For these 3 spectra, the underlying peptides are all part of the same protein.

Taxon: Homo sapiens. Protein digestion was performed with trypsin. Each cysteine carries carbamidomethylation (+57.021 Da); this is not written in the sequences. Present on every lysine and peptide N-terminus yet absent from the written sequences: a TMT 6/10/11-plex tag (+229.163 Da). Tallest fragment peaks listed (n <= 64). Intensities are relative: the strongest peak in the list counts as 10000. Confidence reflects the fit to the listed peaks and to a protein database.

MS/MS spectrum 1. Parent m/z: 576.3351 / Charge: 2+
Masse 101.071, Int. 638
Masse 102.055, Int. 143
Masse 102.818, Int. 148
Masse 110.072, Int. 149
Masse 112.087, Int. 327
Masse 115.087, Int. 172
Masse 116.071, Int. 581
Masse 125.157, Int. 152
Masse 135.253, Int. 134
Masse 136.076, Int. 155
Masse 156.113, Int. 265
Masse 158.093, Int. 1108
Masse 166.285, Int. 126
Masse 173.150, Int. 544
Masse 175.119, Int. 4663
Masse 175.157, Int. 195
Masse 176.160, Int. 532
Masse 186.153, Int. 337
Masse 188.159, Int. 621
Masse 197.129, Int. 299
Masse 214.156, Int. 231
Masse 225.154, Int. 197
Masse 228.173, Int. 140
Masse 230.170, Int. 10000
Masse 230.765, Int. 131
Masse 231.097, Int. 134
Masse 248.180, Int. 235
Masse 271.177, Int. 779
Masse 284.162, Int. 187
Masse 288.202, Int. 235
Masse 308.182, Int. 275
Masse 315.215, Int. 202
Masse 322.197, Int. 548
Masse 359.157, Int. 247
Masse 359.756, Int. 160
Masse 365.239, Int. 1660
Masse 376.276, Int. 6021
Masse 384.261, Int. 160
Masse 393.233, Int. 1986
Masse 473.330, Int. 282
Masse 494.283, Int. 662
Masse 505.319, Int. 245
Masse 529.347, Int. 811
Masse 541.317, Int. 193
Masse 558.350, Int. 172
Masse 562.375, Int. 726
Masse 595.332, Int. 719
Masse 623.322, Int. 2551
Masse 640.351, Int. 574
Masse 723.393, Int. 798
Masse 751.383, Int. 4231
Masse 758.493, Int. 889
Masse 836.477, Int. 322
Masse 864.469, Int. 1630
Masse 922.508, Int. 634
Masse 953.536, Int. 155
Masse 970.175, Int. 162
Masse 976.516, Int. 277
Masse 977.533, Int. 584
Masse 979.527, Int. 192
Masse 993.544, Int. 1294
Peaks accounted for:
- y1 +R, 175.119
- y2 +L, 288.202
- y4 +QL, 529.347
- b1 +Y, 393.233
- b2 +T, 494.283
- b3 +E, 623.322
- b4 +Q, 751.383
- b5 +L, 864.469
- b6 +L, 977.533
- y1-NH3, 158.093
- y2-NH3, 271.177
- y3-NH3, 384.261
- a1, 365.239
- a3, 595.332
- a5, 836.477
- int(TE), 231.097
- int(TEQ), 359.157
- imm. Q, 101.071
- imm. E, 102.055
- imm. R-NH3, 112.087
- imm. Y, 136.076
- intact tag, 230.170
Leading candidate: YTEQLLR
Match probability: 0.98

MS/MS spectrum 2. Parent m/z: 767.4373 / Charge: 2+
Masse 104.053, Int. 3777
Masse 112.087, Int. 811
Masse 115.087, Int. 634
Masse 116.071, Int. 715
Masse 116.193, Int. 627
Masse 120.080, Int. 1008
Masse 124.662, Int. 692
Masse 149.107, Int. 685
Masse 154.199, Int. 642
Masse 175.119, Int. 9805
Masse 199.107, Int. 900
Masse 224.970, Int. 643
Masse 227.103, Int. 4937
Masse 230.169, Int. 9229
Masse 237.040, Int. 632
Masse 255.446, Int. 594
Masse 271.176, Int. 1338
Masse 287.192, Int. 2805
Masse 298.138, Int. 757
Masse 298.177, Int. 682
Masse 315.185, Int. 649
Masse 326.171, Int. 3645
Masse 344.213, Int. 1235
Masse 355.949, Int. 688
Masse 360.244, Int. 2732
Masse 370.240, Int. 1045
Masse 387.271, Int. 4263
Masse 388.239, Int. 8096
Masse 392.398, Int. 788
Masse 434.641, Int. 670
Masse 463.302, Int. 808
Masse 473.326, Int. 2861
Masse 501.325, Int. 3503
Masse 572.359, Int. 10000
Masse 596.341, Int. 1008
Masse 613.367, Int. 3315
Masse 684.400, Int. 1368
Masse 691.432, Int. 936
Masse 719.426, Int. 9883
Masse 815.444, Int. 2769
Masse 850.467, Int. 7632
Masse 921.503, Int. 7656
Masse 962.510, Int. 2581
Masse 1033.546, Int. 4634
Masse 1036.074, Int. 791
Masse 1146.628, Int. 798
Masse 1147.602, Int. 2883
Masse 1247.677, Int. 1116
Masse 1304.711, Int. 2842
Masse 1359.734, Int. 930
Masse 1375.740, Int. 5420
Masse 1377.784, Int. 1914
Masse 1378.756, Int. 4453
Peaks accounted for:
- y1 +R, 175.119
- y3 +VL, 387.271
- y5 +PE, 613.367
- y6 +A, 684.400
- y7 +M, 815.444
- y8 +F, 962.510
- y9 +A, 1033.546
- y10 +I, 1146.628
- y11 +T, 1247.677
- b1 +G, 287.192
- b2 +T, 388.239
- b3 +I, 501.325
- b4 +A, 572.359
- b5 +F, 719.426
- b6 +M, 850.467
- b7 +A, 921.503
- b9 +PE, 1147.602
- y2-NH3, 271.176
- y3-NH3, 370.240
- y5-NH3, 596.341
- a2, 360.244
- a3, 473.326
- a5, 691.432
- int(PE-CO), 199.107
- int(PE), 227.103
- int(APE), 298.138
- int(PEV), 326.171
- imm. M, 104.053
- imm. R-NH3, 112.087
- imm. F, 120.080
- intact tag, 230.169
Leading candidate: GTIAFMAPEVLR
Match probability: 0.99

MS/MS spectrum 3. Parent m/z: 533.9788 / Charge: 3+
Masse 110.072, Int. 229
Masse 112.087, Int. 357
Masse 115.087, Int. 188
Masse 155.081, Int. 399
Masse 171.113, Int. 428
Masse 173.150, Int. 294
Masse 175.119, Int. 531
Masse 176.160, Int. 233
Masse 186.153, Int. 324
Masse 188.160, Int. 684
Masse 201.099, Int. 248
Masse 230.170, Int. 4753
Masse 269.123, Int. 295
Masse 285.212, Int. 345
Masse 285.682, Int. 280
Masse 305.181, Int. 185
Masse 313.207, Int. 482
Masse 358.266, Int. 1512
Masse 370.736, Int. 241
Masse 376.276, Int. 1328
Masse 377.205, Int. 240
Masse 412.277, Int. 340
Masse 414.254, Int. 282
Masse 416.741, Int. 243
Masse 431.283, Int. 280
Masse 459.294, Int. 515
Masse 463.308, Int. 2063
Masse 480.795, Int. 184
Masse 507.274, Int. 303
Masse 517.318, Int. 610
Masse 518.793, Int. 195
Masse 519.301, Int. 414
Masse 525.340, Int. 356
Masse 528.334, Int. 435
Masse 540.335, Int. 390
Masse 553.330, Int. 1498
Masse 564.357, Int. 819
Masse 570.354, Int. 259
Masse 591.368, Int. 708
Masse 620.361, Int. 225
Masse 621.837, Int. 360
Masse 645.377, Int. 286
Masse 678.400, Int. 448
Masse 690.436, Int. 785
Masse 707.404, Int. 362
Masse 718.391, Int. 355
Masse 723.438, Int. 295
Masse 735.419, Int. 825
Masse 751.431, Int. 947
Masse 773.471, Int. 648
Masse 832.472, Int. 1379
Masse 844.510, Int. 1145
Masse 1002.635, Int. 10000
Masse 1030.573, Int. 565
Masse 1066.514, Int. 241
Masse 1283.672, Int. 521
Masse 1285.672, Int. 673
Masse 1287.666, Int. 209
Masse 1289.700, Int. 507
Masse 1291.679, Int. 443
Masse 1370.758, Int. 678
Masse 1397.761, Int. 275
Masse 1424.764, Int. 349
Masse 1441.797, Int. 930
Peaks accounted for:
- y1 +K, 376.276
- y2 +S, 463.308
- y3 +T, 564.357
- y4 +N, 678.400
- y5 +G, 735.419
- y6 +P, 832.472
- y6++, 416.741
- y8 +PT, 1030.573
- b2 +PS, 414.254
- b3 +R, 570.354
- b3++, 285.682
- b8++, 518.793
- y1-H2O, 358.266
- y5-NH3, 718.391
- y8-NH3++, 507.274
- b3-NH3, 553.330
- b5-NH3, 751.431
- int(PGN), 269.123
- imm. R-NH3, 112.087
- intact tag, 230.170
Leading candidate: PSRPTPGNTSK
Match probability: 0.99

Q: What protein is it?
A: Mitogen-activated protein kinase kinase kinase 1 (MAP3K1, Q13233).